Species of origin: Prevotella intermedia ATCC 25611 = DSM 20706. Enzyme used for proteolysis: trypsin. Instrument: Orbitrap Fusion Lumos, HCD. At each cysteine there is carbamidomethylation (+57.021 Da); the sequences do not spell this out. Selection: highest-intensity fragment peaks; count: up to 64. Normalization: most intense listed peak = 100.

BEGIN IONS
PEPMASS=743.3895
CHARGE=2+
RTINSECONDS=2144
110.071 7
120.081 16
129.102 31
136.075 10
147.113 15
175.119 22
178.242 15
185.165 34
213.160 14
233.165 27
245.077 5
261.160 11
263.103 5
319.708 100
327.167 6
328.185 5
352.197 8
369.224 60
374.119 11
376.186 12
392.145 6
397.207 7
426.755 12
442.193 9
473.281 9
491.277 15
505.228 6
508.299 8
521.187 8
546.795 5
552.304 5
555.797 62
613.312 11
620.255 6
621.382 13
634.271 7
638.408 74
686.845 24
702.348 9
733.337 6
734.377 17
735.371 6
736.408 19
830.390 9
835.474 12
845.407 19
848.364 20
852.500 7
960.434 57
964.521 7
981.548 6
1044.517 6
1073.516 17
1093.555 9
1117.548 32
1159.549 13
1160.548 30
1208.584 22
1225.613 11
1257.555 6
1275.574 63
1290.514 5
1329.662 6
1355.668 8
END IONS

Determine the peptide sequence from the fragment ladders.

Precursor at m/z 743.3895 and 2+, hence neutral mass 1484.764 Da.

Take water plus a proton (19.018) as the start and read the y series from the C-terminus:
y1 175.119: +156.101 = R
y3 369.224: +194.105 = tentatively P + P
y5 638.408: +269.184 = perhaps L/I + R (order unknown)
y7 852.500: +214.092 = perhaps D + V (order unknown)
y8 981.548: +129.048 = E
y10 1225.613: +244.065 = perhaps D + E (order unknown)
End of the y ladder to MH+: 260.16 = perhaps F + L/I (order unknown)

The b series is read from the N-terminus and starts from a proton (1.007):
b2 261.160: +260.153 = perhaps F + L/I (order unknown)
b3 376.186: +115.026 = D
b4 505.228: +129.042 = E
b5 634.271: +129.043 = E
b6 733.337: +99.066 = V
b7 848.364: +115.027 = D
b9 1117.548: +269.184 = perhaps L/I + R (order unknown)
Mass difference, last b ion to MH+ minus H2O: 350.21 = unidentified residues

Combined: (260.153 Da)DEEVD(269.184 Da)(194.105 Da)R. These steps give only the mass of each gap.

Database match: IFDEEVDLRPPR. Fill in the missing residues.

The gap of 260.153 is IF, calculated 260.152.
The gap of 269.184 is LR, calculated 269.185.
The gap of 194.105 is PP, calculated 194.106.
Peptide mass: 1484.762 Da (calculated).

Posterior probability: 99%
Interpreted peaks:
y1	175.119
y3	369.224
y5	638.408
y7	852.500
y7^2+	426.755
y8	981.548
y8^2+	491.277
y9^2+	555.797
y10	1225.613
y10^2+	613.312
y11^2+	686.845
b2	261.160
b3	376.186
b4	505.228
b5	634.271
b6	733.337
b7	848.364
b9	1117.548
y3-NH3	352.197
y4-NH3	508.299
y5-NH3	621.382
y6-NH3	736.408
y7-NH3	835.474
y8-NH3	964.521
y9-NH3	1093.555
y9-H2O^2+	546.795
y10-NH3	1208.584
y11-NH3	1355.668
a2	233.165
prec-H2O^2+	734.377
DE internal	245.077
FD internal	263.103
VDL internal	328.185
DEE internal	374.119
FDE internal	392.145
FDEE internal	521.187
immonium F	120.081